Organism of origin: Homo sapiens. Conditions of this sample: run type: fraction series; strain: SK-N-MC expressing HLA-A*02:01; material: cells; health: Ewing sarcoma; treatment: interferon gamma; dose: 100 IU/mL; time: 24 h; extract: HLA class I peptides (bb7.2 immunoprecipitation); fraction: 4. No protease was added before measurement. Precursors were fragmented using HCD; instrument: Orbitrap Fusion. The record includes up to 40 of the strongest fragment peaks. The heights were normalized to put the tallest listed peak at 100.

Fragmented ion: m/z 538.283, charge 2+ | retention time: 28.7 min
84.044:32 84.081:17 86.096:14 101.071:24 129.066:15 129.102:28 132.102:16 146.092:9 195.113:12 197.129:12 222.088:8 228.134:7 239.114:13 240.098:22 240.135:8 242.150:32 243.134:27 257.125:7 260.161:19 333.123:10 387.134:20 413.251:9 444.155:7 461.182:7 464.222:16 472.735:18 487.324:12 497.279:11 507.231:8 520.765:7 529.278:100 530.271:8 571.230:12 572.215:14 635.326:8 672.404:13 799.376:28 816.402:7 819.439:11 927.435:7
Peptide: QQM(ox)GQKVQL - confident, 99%
Elemental formula: C44H78N14O15S | Calculated monoisotopic mass: 1074.5492 Da | Measured neutral mass: 1074.551 Da
Ion assignments: 529.278 p-H2O++ | 242.150 y2-H2O | 84.044 Imm-Q-NH3 | 799.376 b7-NH3 | 243.134 y2-NH3 | 101.071 a1 | 240.098 b2-NH3 | 387.134 b3-NH3 | 260.161 y2 | 472.735 b8++ | 84.081 Imm-K-NH3 | 464.222 b8-NH3++ | 132.102 y1 | 86.096 Imm-L/I | 572.215 b5-NH3 | 239.114 b2-H2O | 672.404 y6 | 571.230 b5-H2O | 487.324 y4 | 819.439 y7 | 333.123 internal QM(ox)G | 413.251 internal GQKV | 257.125 b2 | 444.155 b4-NH3 | 927.435 b8-NH3 | 228.134 internal VQ | 461.182 b4 | 816.402 b7